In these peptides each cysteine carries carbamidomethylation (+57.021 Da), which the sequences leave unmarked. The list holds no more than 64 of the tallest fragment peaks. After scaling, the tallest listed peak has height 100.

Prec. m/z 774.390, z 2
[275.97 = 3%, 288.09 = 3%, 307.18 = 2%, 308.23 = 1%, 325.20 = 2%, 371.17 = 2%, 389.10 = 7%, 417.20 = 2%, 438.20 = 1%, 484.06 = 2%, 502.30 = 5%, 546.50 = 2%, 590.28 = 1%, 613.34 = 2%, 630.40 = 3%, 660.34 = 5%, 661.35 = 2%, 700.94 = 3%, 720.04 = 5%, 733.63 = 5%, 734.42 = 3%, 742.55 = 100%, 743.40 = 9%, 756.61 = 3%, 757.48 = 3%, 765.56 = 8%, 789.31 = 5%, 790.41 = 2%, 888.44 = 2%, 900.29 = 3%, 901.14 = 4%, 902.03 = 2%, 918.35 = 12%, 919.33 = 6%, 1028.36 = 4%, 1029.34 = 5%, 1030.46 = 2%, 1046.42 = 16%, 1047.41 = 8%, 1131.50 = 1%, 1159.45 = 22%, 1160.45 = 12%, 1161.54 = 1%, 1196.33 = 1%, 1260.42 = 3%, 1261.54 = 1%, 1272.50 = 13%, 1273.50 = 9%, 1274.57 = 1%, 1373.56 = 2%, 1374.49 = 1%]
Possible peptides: {"M[Oxidation]KLLQEENEELR": "high"}
Elemental formula: C64H110N18O24S
Calculated mass: 1546.7661 Da
Matched intensity: 50%
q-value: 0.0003
Species: Homo sapiens
Precursor neutral mass: 1546.765 Da
Order not shown by the fragments: N8-E9
Identified fragments:
[275.97 = 3% = b2+, 288.09 = 3% = y2+, 307.18 = 2% = ?, 308.23 = 1% = ?, 325.20 = 2% = ?, 371.17 = 2% = b3-H2O+, 389.10 = 7% = b3+, 417.20 = 2% = y3+, 438.20 = 1% = ?, 484.06 = 2% = ?, 502.30 = 5% = b4+, 546.50 = 2% = ?, 590.28 = 1% = ?, 613.34 = 2% = ?, 630.40 = 3% = b5+, 660.34 = 5% = y5+, 661.35 = 2% = y5+ isotope, 700.94 = 3% = y11++, 720.04 = 5% = ?, 733.63 = 5% = ?, 734.42 = 3% = ?, 742.55 = 100% = ?, 743.40 = 9% = ?, 756.61 = 3% = ?, 757.48 = 3% = ?, 765.56 = 8% = ?, 789.31 = 5% = y6+, 790.41 = 2% = y6+ isotope, 888.44 = 2% = ?, 900.29 = 3% = y7-H2O+, 901.14 = 4% = ?, 902.03 = 2% = ?, 918.35 = 12% = y7+, 919.33 = 6% = y7+ isotope, 1028.36 = 4% = y8-H2O+, 1029.34 = 5% = y8-NH3+, 1030.46 = 2% = y8-NH3+ isotope, 1046.42 = 16% = y8+, 1047.41 = 8% = y8+ isotope, 1131.50 = 1% = ?, 1159.45 = 22% = y9+, 1160.45 = 12% = y9+ isotope, 1161.54 = 1% = ?, 1196.33 = 1% = ?, 1260.42 = 3% = b10+, 1261.54 = 1% = b10+ isotope, 1272.50 = 13% = y10+, 1273.50 = 9% = y10+ isotope, 1274.57 = 1% = ?, 1373.56 = 2% = b11+, 1374.49 = 1% = b11+ isotope]

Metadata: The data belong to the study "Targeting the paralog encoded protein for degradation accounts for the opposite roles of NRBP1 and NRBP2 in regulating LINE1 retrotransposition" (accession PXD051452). The sample was prepared from Homo sapiens. Recorded for this sample: strain: MCF-7; material: cells; extract: immunoprecipitate, in-gel trypsin digest. Digestion enzyme: trypsin. Expect fragment mass errors of up to 0.5 m/z.